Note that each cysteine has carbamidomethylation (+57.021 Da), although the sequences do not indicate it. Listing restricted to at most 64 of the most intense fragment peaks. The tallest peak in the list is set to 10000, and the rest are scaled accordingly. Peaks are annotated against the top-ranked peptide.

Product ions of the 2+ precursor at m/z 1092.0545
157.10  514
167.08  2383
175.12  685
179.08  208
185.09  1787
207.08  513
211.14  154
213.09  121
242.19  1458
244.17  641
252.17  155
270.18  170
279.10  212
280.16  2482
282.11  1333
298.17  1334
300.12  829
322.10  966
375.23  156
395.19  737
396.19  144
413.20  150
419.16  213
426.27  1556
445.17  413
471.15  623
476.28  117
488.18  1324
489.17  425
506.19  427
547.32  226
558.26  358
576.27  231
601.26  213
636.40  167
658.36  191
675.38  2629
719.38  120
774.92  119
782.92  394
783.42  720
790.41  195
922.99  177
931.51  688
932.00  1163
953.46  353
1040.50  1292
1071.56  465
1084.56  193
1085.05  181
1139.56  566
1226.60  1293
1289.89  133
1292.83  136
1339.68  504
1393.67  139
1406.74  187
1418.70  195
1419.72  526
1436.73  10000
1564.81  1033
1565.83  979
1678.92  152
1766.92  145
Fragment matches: 175.12 (y1 +R); 375.23 (y3 +SL); 476.28 (y4 +T); 547.32 (y5 +A); 675.38 (y6 +Q); 790.41 (y7 +D); 953.46 (y8 +Y); 1040.50 (y9 +S); 1139.56 (y10 +V); 1226.60 (y11 +S); 1339.68 (y12 +L); 1436.73 (y13 +P); 1564.81 (y14 +K); 782.92 (y14++); 931.51 (y17++ +PSL); 207.08 (b1 +(+43.01)-Y); 322.10 (b2 +D); 419.16 (b3 +P); 506.19 (b4 +S); 658.36 (y6-NH3); 1418.70 (y13-H2O); 1419.72 (y13-NH3); 922.99 (y17-NH3++); 488.18 (b4-H2O); 601.26 (b5-H2O); 179.08 (a1); 157.10 (int. PS-CO); 167.08 (int. PS-H2O); 185.09 (int. PS); 211.14 (int. PL); 213.09 (int. DP); 242.19 (int. LK); 279.10 (int. YD); 280.16 (int. PSL-H2O); 282.11 (int. DPS-H2O); 298.17 (int. PSL); 300.12 (int. DPS); 413.20 (int. DPSL); 426.27 (int. PSLK); 636.40 (int. PSLKPL); 783.42 (y14++ isotope)
Top hit: (+43.01)-YDPSLKPLSVSYDQATSLR
Certainty: confident
Close rivals: none
Formula: C96H151N25O33
Mass error: +1.8 ppm
Explained intensity: 83%
Protein: Carbonic anhydrase 2 (CA2, P00918)
Protein positions: 40-58
Species: Homo sapiens

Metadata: Taxonomy: Homo sapiens. Sample details: material: lung tissue; clinical group: adjacent non-tumor lung; method: label-free LC-MS/MS, Q Exactive, basic reversed-phase fractionation; fraction: bRPLC fraction 11. Proteolysis was carried out with trypsin. Fragmentation used: HCD.